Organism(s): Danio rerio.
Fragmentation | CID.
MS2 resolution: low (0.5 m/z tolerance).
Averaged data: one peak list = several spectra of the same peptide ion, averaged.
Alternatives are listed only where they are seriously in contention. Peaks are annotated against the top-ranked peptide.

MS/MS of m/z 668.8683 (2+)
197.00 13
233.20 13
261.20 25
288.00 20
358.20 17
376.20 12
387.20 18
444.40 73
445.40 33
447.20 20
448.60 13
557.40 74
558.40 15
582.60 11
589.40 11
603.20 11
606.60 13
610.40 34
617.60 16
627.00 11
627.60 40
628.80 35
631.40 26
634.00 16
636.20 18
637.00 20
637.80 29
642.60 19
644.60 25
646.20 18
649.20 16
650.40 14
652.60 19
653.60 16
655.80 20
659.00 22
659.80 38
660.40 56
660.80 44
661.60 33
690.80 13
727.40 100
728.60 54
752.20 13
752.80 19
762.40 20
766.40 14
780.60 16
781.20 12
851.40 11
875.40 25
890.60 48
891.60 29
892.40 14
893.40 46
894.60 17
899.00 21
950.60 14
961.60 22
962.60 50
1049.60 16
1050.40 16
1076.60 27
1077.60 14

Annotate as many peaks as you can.
y3 +VLR at 387.20, y4 +G at 444.40, y5 +L at 557.40, y7 +GI at 727.40, y8 +Y at 890.60, y9 +A at 961.60, y10 +D at 1076.60, b2 +M[Oxidation]L at 261.20, b3 +D at 376.20, b4 +A at 447.20, b5 +Y at 610.40, b8 +GIL at 893.40, b9 +G at 950.60, b10 +V at 1049.60, b3-18 at 358.20, b6-18 at 649.20, b7-18 at 762.40, b8-18 at 875.40, a2 at 233.20, parent-18^2+ at 659.80, parent-17^2+ at 660.80, y5 isotope at 558.40, y7 isotope at 728.60, y8 isotope at 891.60, b8 isotope at 894.60, y10 isotope at 1077.60

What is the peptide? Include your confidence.
M[Oxidation]LDAYGILGVLR (confidence 99%)

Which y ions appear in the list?
y3, y4, y5, y7, y8, y9 and y10.